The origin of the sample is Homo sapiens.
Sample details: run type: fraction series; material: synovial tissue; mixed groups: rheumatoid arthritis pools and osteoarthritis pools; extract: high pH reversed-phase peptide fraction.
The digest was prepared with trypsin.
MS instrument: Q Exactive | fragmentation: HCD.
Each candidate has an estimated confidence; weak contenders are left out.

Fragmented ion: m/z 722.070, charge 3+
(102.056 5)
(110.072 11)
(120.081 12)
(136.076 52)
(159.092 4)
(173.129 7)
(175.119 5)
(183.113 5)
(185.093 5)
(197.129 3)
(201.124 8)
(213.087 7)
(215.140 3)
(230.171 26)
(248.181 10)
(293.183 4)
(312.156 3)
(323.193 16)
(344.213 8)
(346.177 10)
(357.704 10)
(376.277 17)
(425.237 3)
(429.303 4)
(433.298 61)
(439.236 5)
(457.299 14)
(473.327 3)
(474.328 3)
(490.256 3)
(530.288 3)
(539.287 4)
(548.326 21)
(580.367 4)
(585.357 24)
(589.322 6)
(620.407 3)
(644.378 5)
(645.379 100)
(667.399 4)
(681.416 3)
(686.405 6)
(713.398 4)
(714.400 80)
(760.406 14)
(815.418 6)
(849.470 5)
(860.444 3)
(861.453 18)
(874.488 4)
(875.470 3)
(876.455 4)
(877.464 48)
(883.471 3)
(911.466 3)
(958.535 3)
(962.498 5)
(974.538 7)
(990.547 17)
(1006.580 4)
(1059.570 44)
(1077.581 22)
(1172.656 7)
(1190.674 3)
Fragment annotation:
- 376.277: y1
- 433.298: y2
- 548.326: y3
- 645.379: y4
- 323.193: y4++
- 760.406: y5
- 861.453: y6
- 974.538: y7
- 644.378: y10++
- 344.213: b1
- 457.299: b2
- 585.357: b3
- 714.400: b4
- 877.464: b5
- 990.547: b6
- 1077.581: b7
- 1190.674: b8
- 860.444: b5-NH3
- 1059.570: b7-H2O
- 1172.656: b8-H2O
- 429.303: a2
- 686.405: a4
- 849.470: a5
- 173.129: int. LS-CO
- 183.113: int. LS-H2O
- 185.093: int. DP-CO
- 197.129: int. LT-H2O
- 201.124: int. LS
- 213.087: int. DP
- 215.140: int. LT
- 102.056: immonium E
- 136.076: immonium Y
- 230.171: whole tag
Assignment: [+229.1629]-NIQEYLSILTDPDGK[+229.1629], 99%
Formula: C91[13C]8H160N20[15N]2O31; Calculated mass: 2163.1829 Da; Explained intensity: 81%; Protein match: Apolipoprotein B-100 (APOB, P04114); Residues: 4447-4461; Taxon: Homo sapiens; Precursor neutral mass: 2163.188 Da; Order not fixed by the main ion series: none